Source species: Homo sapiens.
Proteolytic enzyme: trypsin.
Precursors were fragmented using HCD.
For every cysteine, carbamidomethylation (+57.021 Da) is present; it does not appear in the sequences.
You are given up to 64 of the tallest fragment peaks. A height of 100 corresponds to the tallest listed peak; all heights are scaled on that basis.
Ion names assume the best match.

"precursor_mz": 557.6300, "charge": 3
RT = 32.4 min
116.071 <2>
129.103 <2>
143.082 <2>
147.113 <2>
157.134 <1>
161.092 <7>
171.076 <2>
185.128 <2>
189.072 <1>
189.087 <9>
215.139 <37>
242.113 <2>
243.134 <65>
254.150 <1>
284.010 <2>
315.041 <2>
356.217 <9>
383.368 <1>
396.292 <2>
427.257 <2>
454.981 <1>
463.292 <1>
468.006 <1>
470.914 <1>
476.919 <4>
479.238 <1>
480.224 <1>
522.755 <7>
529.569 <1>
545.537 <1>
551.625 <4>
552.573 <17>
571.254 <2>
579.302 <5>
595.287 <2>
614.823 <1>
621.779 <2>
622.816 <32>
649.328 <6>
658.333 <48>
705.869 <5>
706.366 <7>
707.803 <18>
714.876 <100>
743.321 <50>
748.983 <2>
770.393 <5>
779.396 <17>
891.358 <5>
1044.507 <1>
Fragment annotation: 147.113 (y(1) +K) | 463.292 (y(4) +TSK) | 479.238 (y(8)(2+)) | 1044.507 (y(9) +S) | 522.755 (y(9)(2+)) | 579.302 (y(10)(2+) +L) | 622.816 (y(11)(2+) +S) | 658.333 (y(12)(2+) +A) | 714.876 (y(13)(2+) +I) | 476.919 (y(13)(3+)) | 779.396 (y(14)(2+) +E) | 243.134 (b(2) +LE) | 356.217 (b(3) +I) | 427.257 (b(4) +A) | 129.103 (y(1)-H2O) | 649.328 (y(12)-H2O(2+)) | 705.869 (y(13)-H2O(2+)) | 706.366 (y(13)-NH3(2+)) | 770.393 (y(14)-H2O(2+)) | 215.139 (a(2)) | 551.625 (parent-H2O(3+)) | 157.134 (int IA-CO) | 161.092 (int TS-CO) | 171.076 (int TS-H2O) | 185.128 (int IA) | 189.087 (int TS)
Top hit: LEIASLSNQDHTSKK 99%
PTMs: none
From protein: eIF-2-alpha kinase GCN2 (EIF2AK4, Q9P2K8)
Protein positions: 201-215
Taxon: Homo sapiens
Measured neutral mass: 1669.868 Da